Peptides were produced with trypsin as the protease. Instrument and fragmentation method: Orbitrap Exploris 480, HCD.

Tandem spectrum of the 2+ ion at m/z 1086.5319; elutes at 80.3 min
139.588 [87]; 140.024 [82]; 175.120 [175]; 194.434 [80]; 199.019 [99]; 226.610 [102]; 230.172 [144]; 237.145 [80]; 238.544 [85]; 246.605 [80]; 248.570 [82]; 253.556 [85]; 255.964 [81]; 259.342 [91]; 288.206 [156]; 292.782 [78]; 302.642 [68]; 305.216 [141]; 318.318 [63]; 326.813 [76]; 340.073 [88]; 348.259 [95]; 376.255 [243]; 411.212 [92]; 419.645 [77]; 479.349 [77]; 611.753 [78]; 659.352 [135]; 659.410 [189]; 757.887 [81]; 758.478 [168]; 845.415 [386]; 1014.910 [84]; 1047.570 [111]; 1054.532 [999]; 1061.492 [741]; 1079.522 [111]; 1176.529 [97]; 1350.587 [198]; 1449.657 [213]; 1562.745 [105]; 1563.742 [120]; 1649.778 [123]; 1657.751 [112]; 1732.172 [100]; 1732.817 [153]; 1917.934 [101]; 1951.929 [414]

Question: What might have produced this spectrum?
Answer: [+304.2071]-AM[+15.9949]SLVSSDSEGEQNELR
Chance of being right: 0.99
Other candidates: none in contention

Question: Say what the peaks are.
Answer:
175.12 → y1
288.21 → y2
305.22 → tag ion
348.26 → a1
376.26 → b1
659.35 → y5
659.41 → b4-CH4SO
758.48 → b5-CH4SO
845.42 → y7
1047.57 → b8-CH4SO
1054.53 → p-CH4SO++
1061.49 → y9
1176.53 → y10
1350.59 → y12
1449.66 → y13
1562.75 → y14
1563.74 → y14 isotope
1649.78 → y15
1732.82 → y16-CH4SO